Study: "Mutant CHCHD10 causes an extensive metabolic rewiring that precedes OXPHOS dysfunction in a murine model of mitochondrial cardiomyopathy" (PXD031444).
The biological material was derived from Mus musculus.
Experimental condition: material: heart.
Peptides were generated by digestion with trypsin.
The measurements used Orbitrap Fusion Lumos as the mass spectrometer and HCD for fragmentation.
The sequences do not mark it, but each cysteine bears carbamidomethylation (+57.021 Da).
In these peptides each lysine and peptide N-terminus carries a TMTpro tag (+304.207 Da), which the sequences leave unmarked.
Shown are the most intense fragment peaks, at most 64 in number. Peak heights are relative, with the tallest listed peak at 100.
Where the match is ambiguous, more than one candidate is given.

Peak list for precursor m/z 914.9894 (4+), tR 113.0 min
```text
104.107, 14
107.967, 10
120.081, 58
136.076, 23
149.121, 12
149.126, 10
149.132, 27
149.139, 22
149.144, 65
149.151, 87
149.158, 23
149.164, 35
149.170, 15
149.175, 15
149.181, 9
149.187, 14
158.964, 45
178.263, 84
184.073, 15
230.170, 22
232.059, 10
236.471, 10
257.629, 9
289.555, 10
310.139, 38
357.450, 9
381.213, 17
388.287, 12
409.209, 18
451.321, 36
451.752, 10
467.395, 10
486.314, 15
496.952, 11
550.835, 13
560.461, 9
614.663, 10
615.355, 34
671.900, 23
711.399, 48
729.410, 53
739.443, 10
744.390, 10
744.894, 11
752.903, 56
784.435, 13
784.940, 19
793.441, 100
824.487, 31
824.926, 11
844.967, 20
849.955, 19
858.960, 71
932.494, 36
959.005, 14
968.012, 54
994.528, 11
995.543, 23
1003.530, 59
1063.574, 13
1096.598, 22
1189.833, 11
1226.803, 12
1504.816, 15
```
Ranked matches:
#1 FSKEEIDQMFAAFPPDVTGNLD[Dehydrated]YK - fairly confident
Precursor error: +6.3 ppm; Share of listed intensity explained: 55%; Bonds covered: 16 of 23; Protein: Myosin regulatory light chain 2, ventricular/cardiac muscle isoform (Myl2, P51667); Position in protein: 130-153; Neutral mass: 3655.928 Da
Annotation: 120.081 -> imm(F), 136.076 -> imm(Y), 310.139 -> int(PPD), 409.209 -> int(PPDV), 451.321 -> y1, 486.314 -> b3++, 550.835 -> b4++, 615.355 -> b5++, 671.900 -> b6++, 711.399 -> y3, 729.410 -> b7++, 744.390 -> y11-NH3++, 744.894 -> y11-NH3++ 13C, 752.903 -> y11++, 784.435 -> b8-H2O++, 784.940 -> b8-H2O++ 13C, 793.441 -> b8++, 824.487 -> y4, 849.955 -> b9-H2O++, 858.960 -> b9++, 932.494 -> b10++, 959.005 -> b11-H2O++, 968.012 -> b11++, 994.528 -> b12-H2O++, 995.543 -> y6, 1003.530 -> b12++, 1096.598 -> y7